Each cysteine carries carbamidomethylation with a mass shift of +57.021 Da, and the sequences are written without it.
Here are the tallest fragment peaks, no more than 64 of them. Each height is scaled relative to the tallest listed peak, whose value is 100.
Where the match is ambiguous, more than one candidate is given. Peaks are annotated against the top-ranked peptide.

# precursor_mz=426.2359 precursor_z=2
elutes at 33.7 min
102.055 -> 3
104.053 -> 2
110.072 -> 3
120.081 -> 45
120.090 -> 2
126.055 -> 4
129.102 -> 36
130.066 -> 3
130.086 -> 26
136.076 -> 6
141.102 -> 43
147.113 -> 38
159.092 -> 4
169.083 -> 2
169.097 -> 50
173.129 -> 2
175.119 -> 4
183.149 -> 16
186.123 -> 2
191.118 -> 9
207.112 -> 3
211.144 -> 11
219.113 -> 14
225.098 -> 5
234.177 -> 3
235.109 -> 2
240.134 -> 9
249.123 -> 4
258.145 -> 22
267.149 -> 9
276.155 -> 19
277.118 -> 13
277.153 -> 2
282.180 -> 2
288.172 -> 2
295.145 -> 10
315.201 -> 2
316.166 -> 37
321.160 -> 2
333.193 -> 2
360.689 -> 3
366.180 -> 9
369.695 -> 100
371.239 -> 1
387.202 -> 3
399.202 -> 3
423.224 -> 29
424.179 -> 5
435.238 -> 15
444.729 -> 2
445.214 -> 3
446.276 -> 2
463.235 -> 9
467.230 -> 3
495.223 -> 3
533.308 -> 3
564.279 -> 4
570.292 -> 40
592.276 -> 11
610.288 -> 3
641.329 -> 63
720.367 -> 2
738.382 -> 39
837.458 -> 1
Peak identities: 369.695 y6²⁺, 641.329 y5, 169.097 internal PA, 120.081 imm. F, 141.102 internal PA-CO, 570.292 y4, 738.382 y6, 147.113 y1, 316.166 internal PAF, 129.102 y1-H2O, 423.224 y3, 130.086 y1-NH3, 258.145 y2-H2O, 276.155 y2, 183.149 a2, 219.113 internal AF, 277.118 internal FE, 592.276 internal PAFFE, 211.144 b2, 295.145 internal FF, 366.180 internal AFF, 463.235 internal PAFF, 191.118 internal AF-CO, 267.149 internal FF-CO, 249.123 internal FE-CO, 495.223 internal AFFE, 102.055 imm. E, 360.689 y6-H2O²⁺, 720.367 y6-H2O, 282.180 b3
Potential peptides:
* LPAFFEK [0.99]
Modifications: none
Monoisotopic mass: 850.4589 Da
Explained intensity: 86%
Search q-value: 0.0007
Measured neutral mass: 850.457 Da
Residues the ladder does not order: none

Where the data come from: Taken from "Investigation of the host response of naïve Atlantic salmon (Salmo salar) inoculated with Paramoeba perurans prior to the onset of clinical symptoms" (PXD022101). Taxonomy: Salmo salar. Conditions of this sample: material: blood serum. The protein sample was treated with trypsin for digestion. The instrument was Q Exactive, and the fragmentation method was HCD.